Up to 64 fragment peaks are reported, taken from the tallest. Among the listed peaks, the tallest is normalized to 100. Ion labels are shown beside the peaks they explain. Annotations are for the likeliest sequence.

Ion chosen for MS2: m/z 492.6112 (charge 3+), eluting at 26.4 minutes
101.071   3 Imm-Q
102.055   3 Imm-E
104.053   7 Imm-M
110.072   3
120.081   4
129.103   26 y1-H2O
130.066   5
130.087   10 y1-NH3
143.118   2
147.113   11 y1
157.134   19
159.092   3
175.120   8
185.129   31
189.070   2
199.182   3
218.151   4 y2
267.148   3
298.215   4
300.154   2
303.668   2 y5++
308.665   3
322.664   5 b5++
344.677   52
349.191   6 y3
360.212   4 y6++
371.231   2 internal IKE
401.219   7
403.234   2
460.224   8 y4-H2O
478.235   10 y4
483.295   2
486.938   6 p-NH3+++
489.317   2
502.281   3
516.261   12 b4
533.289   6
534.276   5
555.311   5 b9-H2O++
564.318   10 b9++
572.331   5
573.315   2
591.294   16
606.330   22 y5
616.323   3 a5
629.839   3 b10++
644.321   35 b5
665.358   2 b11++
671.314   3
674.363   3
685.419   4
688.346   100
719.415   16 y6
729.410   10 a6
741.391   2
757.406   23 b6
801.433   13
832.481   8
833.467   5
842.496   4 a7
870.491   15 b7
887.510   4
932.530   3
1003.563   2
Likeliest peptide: VRMEQIIKEMAK - very strong
Mods: none
Error: +8.0 ppm
Matched intensity: 44%
Cleavages seen: 8 of 11
Protein match: Small ribosomal subunit protein eS1 (rps3ae, Q6LZG0)
Residues: 145-156
Order taken from the database: V1-E4
Looks chimeric with: ALLPGMVER (2+, m/z 493.28): y1 175.120, b2 185.129, b3 298.215, y3 403.234, y4 534.276, y5 591.294, y6 688.346, y7 801.433

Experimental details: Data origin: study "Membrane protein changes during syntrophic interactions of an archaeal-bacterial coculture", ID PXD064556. The study's record names Nitratidesulfovibrio vulgaris str. Hildenborough and Methanococcus maripaludis S2. The sample: material: whole cells; medium: CCMA medium, anaerobic, 37 °C; time: stationary phase. Proteolytic enzyme: trypsin. For these measurements the instrument was Orbitrap Exploris 480 and fragmentation was done by HCD.